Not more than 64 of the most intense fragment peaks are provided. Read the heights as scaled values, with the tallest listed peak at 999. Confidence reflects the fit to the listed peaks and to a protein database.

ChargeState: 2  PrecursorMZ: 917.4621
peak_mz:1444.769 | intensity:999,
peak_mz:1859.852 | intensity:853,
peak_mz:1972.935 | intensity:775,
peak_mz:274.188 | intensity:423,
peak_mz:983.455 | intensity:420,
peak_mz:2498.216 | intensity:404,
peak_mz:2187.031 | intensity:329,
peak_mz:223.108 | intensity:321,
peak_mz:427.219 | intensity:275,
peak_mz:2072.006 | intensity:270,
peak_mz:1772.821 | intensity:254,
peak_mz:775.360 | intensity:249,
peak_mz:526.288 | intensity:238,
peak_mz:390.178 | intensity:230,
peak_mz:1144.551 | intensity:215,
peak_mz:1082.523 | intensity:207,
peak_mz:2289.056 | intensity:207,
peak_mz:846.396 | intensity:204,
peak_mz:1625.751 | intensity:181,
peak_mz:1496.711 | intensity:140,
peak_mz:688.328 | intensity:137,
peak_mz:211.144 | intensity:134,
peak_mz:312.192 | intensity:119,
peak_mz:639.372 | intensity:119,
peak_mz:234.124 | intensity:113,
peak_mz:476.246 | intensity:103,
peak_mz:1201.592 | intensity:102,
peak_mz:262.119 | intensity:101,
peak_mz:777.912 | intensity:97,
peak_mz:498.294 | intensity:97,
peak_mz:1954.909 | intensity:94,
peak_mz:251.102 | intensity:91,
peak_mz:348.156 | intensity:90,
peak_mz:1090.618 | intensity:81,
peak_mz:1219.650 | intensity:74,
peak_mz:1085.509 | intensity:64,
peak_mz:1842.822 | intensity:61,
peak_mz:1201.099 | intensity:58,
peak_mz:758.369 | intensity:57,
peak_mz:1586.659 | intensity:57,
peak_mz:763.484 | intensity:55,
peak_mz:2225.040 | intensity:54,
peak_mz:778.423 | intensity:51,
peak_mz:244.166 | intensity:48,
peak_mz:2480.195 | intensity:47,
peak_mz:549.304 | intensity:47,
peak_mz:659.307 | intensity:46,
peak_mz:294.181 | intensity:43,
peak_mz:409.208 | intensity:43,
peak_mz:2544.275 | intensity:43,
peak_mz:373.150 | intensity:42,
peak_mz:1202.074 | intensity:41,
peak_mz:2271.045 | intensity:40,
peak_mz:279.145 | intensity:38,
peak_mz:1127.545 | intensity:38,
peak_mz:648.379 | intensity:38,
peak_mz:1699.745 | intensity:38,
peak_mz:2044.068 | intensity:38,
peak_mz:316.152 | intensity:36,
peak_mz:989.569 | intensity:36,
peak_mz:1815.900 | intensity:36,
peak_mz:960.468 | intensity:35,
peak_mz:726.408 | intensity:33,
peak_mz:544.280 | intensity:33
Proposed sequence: NFQPQETDIIVASFPK
Est. probability: 0.90
PTMs: none
Formula: C84H128N20O26
Monoisotopic mass: 1832.9309 Da
Intensity explained: 19%
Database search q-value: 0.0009
Precursor neutral mass: 1832.910 Da
Order not shown by the fragments: N1-F2, P4-Q5, D8-I10, A12-F14, P15-K16
Identified fragments: 244.17 is y2+ +PK, 549.30 is y5+ +ASF, 648.38 is y6+ +V, 989.57 is y9+ +DII, 1090.62 is y10+ +T, 1219.65 is y11+ +E, 1444.77 is y13+ +PQ, 262.12 is b2+ +NF, 390.18 is b3+ +Q, 777.91 is y14-H2O++, 373.15 is b3-NH3+, 234.12 is a2+

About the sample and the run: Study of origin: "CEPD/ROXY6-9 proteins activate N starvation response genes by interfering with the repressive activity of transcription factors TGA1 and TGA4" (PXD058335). The sample is from Arabidopsis thaliana. Peptides were produced with trypsin as the protease. The peptides were measured on Q Exactive HF. Note that fragments of known charge are reported as if singly charged.